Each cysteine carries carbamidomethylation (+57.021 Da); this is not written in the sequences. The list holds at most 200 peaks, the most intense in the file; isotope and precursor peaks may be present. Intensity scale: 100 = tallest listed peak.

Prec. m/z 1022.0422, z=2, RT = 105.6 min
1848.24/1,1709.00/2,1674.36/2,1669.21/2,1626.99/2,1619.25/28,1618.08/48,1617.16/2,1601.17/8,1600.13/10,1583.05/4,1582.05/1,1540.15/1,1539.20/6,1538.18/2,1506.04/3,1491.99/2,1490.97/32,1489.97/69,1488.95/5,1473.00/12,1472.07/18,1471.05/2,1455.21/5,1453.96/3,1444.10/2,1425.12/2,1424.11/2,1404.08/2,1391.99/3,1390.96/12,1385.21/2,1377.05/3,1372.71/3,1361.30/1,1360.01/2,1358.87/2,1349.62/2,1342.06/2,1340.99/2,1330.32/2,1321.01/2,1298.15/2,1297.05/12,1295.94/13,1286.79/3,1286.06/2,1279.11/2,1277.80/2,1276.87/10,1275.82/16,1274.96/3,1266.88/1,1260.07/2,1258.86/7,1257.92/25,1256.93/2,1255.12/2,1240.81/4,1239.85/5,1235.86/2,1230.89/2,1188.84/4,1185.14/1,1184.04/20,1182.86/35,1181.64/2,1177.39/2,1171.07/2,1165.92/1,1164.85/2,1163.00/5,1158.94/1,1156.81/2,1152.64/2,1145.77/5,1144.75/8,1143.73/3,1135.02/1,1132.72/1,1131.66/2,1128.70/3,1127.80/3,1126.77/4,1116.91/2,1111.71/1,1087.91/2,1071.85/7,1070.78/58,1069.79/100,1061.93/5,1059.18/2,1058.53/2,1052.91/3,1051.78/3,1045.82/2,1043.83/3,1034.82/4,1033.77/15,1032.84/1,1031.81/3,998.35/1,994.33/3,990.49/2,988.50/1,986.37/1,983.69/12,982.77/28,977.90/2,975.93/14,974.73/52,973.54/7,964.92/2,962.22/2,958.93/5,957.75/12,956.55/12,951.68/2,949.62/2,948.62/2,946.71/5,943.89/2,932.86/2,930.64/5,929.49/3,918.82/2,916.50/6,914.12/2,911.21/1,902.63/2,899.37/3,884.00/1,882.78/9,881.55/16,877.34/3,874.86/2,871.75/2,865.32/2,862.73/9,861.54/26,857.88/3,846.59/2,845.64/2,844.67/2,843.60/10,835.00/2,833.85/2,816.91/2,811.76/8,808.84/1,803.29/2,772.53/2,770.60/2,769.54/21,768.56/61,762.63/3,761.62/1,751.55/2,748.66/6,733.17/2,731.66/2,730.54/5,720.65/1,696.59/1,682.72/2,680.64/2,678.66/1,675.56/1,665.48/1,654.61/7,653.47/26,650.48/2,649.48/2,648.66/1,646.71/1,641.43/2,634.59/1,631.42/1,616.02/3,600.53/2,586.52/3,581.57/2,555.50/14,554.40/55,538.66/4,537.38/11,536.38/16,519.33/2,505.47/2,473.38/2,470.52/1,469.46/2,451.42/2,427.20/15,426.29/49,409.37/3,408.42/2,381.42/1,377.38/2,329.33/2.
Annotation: 426.29 = y4 | 554.40 = y5 | 653.47 = y6 | 768.56 = y7 | 881.55 = y8 | 982.77 = y9 | 1069.79 = y10 | 1182.86 = y11 | 1295.94 = y12 | 748.66 = b6 | 861.54 = b7 | 974.73 = b8 | 1275.82 = b11 | 1390.96 = b12 | 1489.97 = b13 | 1618.08 = b14 | 409.37 = y4-NH3 | 536.38 = y5-H2O | 1051.78 = y10-H2O | 730.54 = b6-H2O | 843.60 = b7-H2O | 1043.83 = b9-H2O | 1144.75 = b10-H2O | 1257.92 = b11-H2O | 1372.71 = b12-H2O | 1472.07 = b13-H2O | 1600.13 = b14-H2O | 946.71 = a8 | 1033.77 = a9 | 956.55 = b8-H2O or y17-H2O 2+ | 427.20 = y4 isotope | 555.50 = y5 isotope | 654.61 = y6 isotope | 769.54 = y7 isotope | 844.67 = b7-H2O isotope | 862.73 = b7 isotope | 975.93 = b8 isotope | 983.69 = y9 isotope | 1070.78 = y10 isotope | 1184.04 = y11 isotope | 1276.87 = b11 isotope | 1297.05 = y12 isotope | 1391.99 = b12 isotope | 1490.97 = b13 isotope | 1601.17 = b14-H2O isotope | 1619.25 = b14 isotope
First choice: LVYEN[Deamidated]QLISTIDVQPGPR, 75%; or LVYENQ[Deamidated]LISTIDVQPGPR, 20%
These differ only in where the modification sits.
Protein match: Zona pellucida glycoprotein 1 (ZP1, A0A8V0Z7G6)
Species: Gallus gallus
Measured neutral mass: 2042.070 Da

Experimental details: The sample material stems from Gallus gallus. Conditions of this sample: strain: Lohmann Tradition laying hens; material: egg vitelline membrane; time: 28 days storage; treatment: storage at 4 °C. Digestion of the proteins employed trypsin. Instrument | LTQ Orbitrap Velos. Fragment m/z values are accurate only to about 0.5.